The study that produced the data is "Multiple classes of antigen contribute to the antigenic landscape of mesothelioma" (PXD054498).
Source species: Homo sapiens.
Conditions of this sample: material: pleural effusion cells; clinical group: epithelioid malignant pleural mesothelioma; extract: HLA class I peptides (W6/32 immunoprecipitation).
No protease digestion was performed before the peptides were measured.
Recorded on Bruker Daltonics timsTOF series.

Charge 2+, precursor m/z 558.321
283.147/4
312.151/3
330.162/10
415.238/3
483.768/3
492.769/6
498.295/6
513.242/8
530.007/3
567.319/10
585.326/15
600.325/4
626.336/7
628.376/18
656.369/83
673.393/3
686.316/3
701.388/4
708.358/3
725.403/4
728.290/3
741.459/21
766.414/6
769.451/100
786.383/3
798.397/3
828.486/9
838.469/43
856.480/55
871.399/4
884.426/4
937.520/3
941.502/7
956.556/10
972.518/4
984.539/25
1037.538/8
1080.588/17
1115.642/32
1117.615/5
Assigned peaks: 498.30 = b4, 585.33 = b5 +S, 656.37 = b6 +A, 769.45 = b7 +L, 856.48 = b8 +S, 984.54 = b9 +Q, 492.77 = b9^2, 330.16 = y3-17, 600.33 = y6-18, 941.50 = y9-18, 567.32 = b5-18, 838.47 = b8-18, 483.77 = b9-18^2, 628.38 = a6, 741.46 = a7, 828.49 = a8, 956.56 = a9, 1115.64 = precursor
Sequence: REVLSALSQL
Conf.: near certain
Other contenders: none in contention
Modifications: none; Molecular formula: C48H86N14O16; Theoretical neutral mass: 1114.6346 Da; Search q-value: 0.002; Source protein: Gametogenetin-binding protein 2 (GGNBP2, Q9H3C7); Protein positions: 77-86; Taxon: Homo sapiens; Precursor neutral mass: 1114.627 Da